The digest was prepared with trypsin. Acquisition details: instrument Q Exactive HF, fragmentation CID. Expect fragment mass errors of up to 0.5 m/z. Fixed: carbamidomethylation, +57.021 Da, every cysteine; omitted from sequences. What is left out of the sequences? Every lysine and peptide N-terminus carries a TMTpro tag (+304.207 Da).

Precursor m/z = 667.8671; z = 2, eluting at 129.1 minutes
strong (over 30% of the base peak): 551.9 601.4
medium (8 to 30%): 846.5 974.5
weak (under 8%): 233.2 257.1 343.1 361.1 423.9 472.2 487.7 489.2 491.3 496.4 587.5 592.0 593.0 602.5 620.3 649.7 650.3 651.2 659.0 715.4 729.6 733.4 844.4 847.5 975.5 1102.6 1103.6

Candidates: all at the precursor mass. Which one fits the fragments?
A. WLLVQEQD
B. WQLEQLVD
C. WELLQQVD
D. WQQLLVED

C, sequence WELLQQVD. The number of matched b and y ions is 2 for A, 4 for B, 12 for C and 2 for D.

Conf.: very strong
Fragment annotation: 846.5: b_4; 974.5: b_5; 1102.6: b_6; 659.0: p-H2O^2+; 733.4: b_3; 489.2: y_4; 361.1: y_3; 620.3: b_2; 975.5: b_5 isotope; 491.3: b_1; 1103.6: b_6 isotope; 847.5: b_4 isotope